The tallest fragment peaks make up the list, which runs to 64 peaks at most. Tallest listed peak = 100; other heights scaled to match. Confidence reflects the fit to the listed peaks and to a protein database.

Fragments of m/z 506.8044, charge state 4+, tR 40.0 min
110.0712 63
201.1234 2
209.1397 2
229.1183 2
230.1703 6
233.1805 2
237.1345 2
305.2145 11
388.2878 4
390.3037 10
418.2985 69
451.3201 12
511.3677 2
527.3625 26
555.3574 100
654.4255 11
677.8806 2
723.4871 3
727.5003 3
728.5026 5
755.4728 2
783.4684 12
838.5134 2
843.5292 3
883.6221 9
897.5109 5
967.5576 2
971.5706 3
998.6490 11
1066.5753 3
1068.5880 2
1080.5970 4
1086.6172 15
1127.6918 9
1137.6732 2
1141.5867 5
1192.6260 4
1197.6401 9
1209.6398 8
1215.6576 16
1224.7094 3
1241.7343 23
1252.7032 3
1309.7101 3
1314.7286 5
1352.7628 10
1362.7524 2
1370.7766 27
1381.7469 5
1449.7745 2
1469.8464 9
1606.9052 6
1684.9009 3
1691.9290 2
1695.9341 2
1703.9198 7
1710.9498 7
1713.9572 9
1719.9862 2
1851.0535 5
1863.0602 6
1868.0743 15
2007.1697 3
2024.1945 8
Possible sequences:
  [TMTpro]-LHVENEDK[TMTpro]K[TMTpro] | very strong, 99%
Modified residues: a TMTpro tag on the N-terminus, a TMTpro tag on K8 and a TMTpro tag on K9 | Elemental formula: C71[13C]21H153N17[15N]6O26 | Precursor error: +0.1 ppm | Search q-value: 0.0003 | Protein's organism: Rattus norvegicus | Precursor neutral mass: 2023.188 Da
Matched peaks: 110.0712 -> Imm-H; 201.1234 -> internal VE-CO; 209.1397 -> internal HV-CO; 229.1183 -> internal VE; 237.1345 -> internal HV; 305.2145 -> intact tag; 390.3037 -> a1; 418.2985 -> b1; 451.3201 -> y1; 527.3625 -> a2; 555.3574 -> b2; 654.4255 -> b3; 755.4728 -> a4; 783.4684 -> b4; 883.6221 -> y2; 897.5109 -> b5; 998.6490 -> y3; 1127.6918 -> y4; 1141.5867 -> b7; 1224.7094 -> y5-NH3; 1241.7343 -> y5; 1352.7628 -> y6-H2O; 1370.7766 -> y6; 1469.8464 -> y7; 1606.9052 -> y8; 2024.1945 -> p

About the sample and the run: The sample is from Rattus norvegicus. Digestion protease: trypsin. Source instrument: Q Exactive HF.